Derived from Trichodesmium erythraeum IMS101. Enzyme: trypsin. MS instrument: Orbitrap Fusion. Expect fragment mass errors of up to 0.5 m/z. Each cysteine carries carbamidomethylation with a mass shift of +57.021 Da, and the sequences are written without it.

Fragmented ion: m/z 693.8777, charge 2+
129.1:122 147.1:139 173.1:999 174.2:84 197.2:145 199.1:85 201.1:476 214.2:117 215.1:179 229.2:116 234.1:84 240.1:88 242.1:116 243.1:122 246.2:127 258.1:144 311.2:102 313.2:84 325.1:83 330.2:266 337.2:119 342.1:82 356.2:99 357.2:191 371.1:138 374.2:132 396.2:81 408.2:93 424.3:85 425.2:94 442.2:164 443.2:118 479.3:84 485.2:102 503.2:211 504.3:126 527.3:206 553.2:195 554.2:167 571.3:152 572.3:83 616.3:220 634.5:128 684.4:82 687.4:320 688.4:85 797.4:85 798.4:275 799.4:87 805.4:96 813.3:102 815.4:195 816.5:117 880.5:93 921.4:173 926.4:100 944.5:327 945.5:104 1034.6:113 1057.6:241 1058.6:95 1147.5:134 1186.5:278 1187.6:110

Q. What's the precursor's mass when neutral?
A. 1385.741 Da [(m/z − 1.00728) × 2].

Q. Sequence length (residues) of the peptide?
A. It contains 12 residues.

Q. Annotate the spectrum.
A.
147.1 → y1
246.2 → y2
374.2 → y3
503.2 → y4
616.3 → y5
687.4 → y6
815.4 → y7
408.2 → y7++
944.5 → y8
1057.6 → y9
1186.5 → y10
201.1 → b2
330.2 → b3
443.2 → b4
572.3 → b5
129.1 → y1-H2O
229.2 → y2-NH3
356.2 → y3-H2O
357.2 → y3-NH3
485.2 → y4-H2O
797.4 → y7-H2O
798.4 → y7-NH3
926.4 → y8-H2O
425.2 → b4-H2O
173.1 → a2
688.4 → y6 isotope
799.4 → y7-NH3 isotope
816.5 → y7 isotope
945.5 → y8 isotope
1058.6 → y9 isotope
1187.6 → y10 isotope

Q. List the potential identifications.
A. TVELEQALEQVK
Match confidence: 99%